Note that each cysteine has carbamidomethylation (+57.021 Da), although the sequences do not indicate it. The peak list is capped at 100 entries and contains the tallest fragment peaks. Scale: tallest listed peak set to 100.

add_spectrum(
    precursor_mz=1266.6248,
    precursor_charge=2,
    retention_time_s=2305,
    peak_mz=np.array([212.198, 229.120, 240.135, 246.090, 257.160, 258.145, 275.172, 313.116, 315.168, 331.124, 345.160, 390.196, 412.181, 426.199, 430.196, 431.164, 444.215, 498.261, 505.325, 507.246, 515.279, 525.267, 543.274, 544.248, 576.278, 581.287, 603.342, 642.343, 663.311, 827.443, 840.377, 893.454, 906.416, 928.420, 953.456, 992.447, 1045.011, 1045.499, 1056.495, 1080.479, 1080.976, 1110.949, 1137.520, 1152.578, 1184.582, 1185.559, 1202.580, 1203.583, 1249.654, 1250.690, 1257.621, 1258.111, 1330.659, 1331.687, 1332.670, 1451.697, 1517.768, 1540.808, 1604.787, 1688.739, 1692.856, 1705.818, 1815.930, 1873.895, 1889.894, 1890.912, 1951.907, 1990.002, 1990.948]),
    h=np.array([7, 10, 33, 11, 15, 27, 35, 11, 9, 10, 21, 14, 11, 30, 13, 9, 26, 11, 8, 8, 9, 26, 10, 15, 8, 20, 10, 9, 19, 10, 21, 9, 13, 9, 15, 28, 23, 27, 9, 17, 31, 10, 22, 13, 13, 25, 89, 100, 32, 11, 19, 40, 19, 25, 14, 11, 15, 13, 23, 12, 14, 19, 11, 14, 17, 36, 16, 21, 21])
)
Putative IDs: no peptide assigned
Observed mass: 2531.235 Da

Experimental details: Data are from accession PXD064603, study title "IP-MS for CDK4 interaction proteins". This one is from Homo sapiens. Recorded for this sample: strain: HEK-293T; material: cells; genotype: Flag empty vector; treatment: anti-Flag immunoprecipitation; time: 48 h after transfection; extract: Flag M2-agarose pull-down, SDS-PAGE. Enzymatic digestion was performed using trypsin. The spectra come from Orbitrap Fusion Lumos, and fragmentation was by HCD.